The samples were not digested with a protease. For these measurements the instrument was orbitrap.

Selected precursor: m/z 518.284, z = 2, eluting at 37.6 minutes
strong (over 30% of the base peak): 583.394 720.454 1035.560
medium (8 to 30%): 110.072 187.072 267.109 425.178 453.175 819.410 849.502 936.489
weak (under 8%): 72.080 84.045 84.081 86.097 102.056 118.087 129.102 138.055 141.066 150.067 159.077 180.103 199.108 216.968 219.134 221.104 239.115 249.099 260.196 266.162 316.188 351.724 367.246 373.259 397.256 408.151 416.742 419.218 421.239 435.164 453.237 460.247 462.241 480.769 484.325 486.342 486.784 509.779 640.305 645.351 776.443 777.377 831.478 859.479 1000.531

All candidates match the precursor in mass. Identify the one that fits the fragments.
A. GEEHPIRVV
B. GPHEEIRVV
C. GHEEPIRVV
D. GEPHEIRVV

Best fit: A

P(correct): 99%
Annotation: 72.080: immonium V | 84.045: immonium E-H2O | 86.097: immonium L/I | 102.056: immonium E | 110.072: immonium H | 118.087: y1 | 159.077: a2 | 187.072: b2 | 239.115: internal EH-CO | 249.099: internal EH-H2O | 267.109: internal EH | 367.246: internal PIR | 373.259: y3 | 416.742: y7-NH3++ | 425.178: a4 | 435.164: b4-H2O | 453.175: b4 | 480.769: y8-H2O++ | 486.342: y4 | 583.394: y5 | 720.454: y6 | 819.410: b7 | 831.478: y7-H2O | 849.502: y7 | 1035.560: prec